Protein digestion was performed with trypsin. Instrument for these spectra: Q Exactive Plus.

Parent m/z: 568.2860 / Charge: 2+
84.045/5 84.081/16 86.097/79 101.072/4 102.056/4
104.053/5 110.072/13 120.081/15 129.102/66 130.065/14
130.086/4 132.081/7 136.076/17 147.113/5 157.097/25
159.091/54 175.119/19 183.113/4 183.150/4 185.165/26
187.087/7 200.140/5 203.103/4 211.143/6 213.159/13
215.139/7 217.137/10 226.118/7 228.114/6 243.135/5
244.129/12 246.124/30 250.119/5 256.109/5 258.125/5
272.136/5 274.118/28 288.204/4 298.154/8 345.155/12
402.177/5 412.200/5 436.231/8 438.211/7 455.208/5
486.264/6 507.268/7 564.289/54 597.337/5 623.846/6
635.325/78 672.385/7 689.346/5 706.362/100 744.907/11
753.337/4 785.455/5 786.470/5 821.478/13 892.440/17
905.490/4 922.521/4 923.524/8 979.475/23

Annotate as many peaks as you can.
y1	175.119
y3	436.231
y4	507.268
y5	564.289
y6	635.325
y7	706.362
y8	892.440
y9	979.475
b2	157.097
b3	244.129
y2-NH3	272.136
y8-NH3^2+	438.211
b3-H2O	226.118
b4-H2O	412.200
a2	129.102
int SW-CO	246.124
int SW-H2O	256.109
int WA	258.125
int SW	274.118
int SWA	345.155
F immonium	120.081
W immonium	159.091

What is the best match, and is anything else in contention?
GVSWAAGAFNR
Estimated confidence: 0.99

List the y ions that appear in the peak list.
y1, y3, y4, y5, y6, y7, y8 and y9.

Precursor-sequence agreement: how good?
Calculation gives m/z 568.2858, hence an error of +0.4 ppm.

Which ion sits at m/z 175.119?
You are looking at y1 at m/z 175.119, which corresponds to the last residue (R), charge 1+.